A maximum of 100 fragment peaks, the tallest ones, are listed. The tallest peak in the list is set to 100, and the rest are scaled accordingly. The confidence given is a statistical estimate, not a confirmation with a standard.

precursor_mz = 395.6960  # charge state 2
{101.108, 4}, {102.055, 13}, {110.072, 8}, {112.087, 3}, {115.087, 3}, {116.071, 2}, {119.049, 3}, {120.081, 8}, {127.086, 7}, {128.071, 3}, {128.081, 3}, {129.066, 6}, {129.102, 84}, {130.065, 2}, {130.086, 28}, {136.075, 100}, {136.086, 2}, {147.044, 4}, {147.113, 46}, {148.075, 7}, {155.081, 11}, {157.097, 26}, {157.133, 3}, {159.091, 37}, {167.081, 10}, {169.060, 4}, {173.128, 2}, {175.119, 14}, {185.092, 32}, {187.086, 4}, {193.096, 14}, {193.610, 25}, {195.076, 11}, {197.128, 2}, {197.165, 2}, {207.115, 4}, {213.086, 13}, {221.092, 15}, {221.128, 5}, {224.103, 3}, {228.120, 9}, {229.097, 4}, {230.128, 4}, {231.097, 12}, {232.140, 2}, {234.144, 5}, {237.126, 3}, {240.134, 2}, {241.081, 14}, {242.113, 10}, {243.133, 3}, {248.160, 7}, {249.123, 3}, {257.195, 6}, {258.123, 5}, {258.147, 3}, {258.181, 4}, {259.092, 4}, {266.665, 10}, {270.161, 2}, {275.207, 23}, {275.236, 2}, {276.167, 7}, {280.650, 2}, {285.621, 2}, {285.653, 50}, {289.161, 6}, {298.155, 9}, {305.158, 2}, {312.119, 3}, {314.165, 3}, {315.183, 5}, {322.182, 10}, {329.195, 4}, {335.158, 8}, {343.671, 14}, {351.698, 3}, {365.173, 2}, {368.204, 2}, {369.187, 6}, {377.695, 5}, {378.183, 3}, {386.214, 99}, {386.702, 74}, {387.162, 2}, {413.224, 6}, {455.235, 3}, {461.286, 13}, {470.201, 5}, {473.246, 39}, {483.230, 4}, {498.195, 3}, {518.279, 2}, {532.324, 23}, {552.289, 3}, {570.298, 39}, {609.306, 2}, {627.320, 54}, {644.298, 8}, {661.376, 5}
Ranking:
- YGPSPGGR - firm, 99%
Mods: none | Formula: C34H51N11O11 | Error: +0.6 ppm | Share of listed intensity explained: 41% | From protein: RRM domain-containing protein (AXG93_3617s1200, A0A176WDB5) | Protein positions: 229-236 | Residues whose order the peaks leave open: none
Interpreted peaks: {"R-NH3 immonium": 112.09, "Y immonium": 136.08, "y1": 175.12, "a2": 193.10, "y4++": 193.61, "b2": 221.09, "int. GPS-H2O": 224.10, "y5-H2O++": 228.12, "y2": 232.14, "y5++": 237.13, "int. GPS": 242.11, "y6++": 285.65, "y3": 289.16, "y7-H2O++": 305.16, "y7++": 314.17, "y4-H2O": 368.20, "y4-NH3": 369.19, "y4": 386.21, "b4-H2O": 387.16, "y5-H2O": 455.24, "y5": 473.25, "y6-H2O": 552.29, "y6": 570.30, "y7-H2O": 609.31, "y7": 627.32}

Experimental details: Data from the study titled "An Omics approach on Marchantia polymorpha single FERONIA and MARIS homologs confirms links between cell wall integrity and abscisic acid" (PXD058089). Organism(s): Marchantia polymorpha. Experimental condition: run type: fraction series; material: thallus with rhizoids; pooled conditions: Tak-1, Tak-2, Mpfer-1, Mpmri-1; extract: strong cation exchange fractionation; fraction: SCX fraction 8. The sample was digested using trypsin. Measured on Q Exactive Plus (HCD).